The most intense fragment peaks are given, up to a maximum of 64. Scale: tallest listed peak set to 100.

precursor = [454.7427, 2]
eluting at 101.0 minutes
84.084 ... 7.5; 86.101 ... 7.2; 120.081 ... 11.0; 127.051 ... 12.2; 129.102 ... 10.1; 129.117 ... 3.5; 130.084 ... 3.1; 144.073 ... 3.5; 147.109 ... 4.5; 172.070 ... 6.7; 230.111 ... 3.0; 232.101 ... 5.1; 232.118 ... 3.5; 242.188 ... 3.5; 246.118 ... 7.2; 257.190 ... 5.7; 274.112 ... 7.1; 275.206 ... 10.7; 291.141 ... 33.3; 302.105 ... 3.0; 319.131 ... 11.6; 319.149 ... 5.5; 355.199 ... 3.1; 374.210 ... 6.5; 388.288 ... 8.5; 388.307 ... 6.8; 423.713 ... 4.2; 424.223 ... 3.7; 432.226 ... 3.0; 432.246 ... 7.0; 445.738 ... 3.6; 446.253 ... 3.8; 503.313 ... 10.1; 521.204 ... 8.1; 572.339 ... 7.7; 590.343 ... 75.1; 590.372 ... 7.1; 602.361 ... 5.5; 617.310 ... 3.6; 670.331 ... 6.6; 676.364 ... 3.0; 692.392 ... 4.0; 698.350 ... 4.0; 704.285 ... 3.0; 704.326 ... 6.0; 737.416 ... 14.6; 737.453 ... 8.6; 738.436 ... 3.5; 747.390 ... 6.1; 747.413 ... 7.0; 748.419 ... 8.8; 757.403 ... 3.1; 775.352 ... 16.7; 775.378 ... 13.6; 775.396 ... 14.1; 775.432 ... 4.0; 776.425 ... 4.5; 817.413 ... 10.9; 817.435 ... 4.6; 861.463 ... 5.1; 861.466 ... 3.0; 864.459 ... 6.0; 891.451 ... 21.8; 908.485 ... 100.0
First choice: [Carbamidomethyl]-NFSDIKK, moderate
Neutral mass: 907.471 Da
Labelled peaks:
147.109 y1
275.206 y2
388.288 y3
503.313 y4
590.343 y5
737.416 y6
172.070 b1
129.102 y1-H2O
130.084 y1-NH3
572.339 y5-H2O
144.073 a1
291.141 a2
445.738 precursor-H2O^2+
120.081 immonium F

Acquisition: The digest was prepared with trypsin.